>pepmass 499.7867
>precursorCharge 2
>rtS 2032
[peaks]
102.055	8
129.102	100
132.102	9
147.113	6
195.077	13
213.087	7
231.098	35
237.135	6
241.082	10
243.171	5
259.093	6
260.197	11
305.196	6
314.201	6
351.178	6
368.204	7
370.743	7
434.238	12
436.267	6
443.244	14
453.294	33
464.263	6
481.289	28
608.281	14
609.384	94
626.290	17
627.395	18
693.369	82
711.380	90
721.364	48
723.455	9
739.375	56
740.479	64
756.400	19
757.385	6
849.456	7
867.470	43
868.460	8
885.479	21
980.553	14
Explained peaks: y1 +I at 132.102, y2 +K at 260.197, y7 at 740.479, y7(2+) at 370.743, b2 +EE at 259.093, b6 at 626.290, b7 +L at 739.375, b8 +K at 867.470, b8(2+) at 434.238, y2-NH3 at 243.171, y7-NH3 at 723.455, b2-H2O at 241.082, b6-H2O at 608.281, b7-H2O at 721.364, b8-H2O at 849.456, a1 at 102.055, a2 at 231.098, a7 at 711.380, PRGG internal at 368.204, PRGGL internal at 481.289, PRGGLK internal at 609.384
Ranked matches:
1. EEPRGGLKI, probability 0.99
Modifications: none | Chemical formula: C43H75N13O14 | Calculated mass: 997.5556 Da | Precursor error: +3.2 ppm | Bonds covered: 4 of 8

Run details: This sample is of Homo sapiens origin. No protease digestion was performed before the peptides were measured. Data were collected on Orbitrap Fusion.